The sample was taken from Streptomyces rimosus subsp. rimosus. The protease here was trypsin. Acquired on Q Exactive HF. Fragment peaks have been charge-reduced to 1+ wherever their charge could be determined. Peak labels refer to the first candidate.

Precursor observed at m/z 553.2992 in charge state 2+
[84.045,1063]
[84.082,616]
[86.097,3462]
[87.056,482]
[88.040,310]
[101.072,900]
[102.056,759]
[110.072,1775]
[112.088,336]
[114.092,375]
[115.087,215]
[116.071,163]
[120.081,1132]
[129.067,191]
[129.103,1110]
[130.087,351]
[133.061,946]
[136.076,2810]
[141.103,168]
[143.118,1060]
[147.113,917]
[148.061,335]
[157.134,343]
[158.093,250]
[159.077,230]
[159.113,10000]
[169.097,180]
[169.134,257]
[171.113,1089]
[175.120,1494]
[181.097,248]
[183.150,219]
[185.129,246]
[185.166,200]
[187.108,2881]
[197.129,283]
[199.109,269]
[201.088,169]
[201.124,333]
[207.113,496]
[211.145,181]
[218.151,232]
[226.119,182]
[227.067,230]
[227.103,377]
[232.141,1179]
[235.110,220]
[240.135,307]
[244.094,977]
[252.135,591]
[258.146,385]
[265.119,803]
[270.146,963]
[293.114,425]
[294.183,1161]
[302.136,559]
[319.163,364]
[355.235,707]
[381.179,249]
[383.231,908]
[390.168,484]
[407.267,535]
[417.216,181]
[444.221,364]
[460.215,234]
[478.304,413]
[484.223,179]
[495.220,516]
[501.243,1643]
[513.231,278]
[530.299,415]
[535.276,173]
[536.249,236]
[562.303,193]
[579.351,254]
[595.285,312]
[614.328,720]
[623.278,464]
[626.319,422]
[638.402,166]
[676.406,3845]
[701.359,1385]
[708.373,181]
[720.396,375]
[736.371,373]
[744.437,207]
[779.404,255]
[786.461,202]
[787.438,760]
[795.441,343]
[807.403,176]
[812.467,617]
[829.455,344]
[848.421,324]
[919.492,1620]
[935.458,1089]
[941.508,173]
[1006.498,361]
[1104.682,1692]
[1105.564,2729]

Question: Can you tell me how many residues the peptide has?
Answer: Number of residues: 10.

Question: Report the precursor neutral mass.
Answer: M = (m/z − 1.00728) × 2 = 1104.584 Da.

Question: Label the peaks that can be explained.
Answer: y1 = 147.11, y2 = 294.18, y3 = 407.27, y4 = 478.30, y5 = 579.35, y6 = 676.41, y8 = 919.49, b2 = 187.11, b3 = 302.14, y1-H2O = 129.10, y1-NH3 = 130.09, y7-H2O = 786.46, y7-NH3 = 787.44, b2-H2O = 169.10, a2 = 159.11, internal PTA-H2O = 252.14, internal PTA = 270.15, internal PTAI = 383.23, internal PTAIF = 530.30, immonium Q-NH3 = 84.05, immonium K-NH3 = 84.08, immonium L/I = 86.10, immonium D = 88.04, immonium Q = 101.07, immonium F = 120.08

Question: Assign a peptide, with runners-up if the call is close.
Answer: SVDQPTAIFK (99%)

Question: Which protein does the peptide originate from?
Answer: D-alanyl-D-alanine carboxypeptidase DacF (dacF, A0ABY3Z4N3), residues 267 to 276.

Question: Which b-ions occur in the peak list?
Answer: b2 and b3.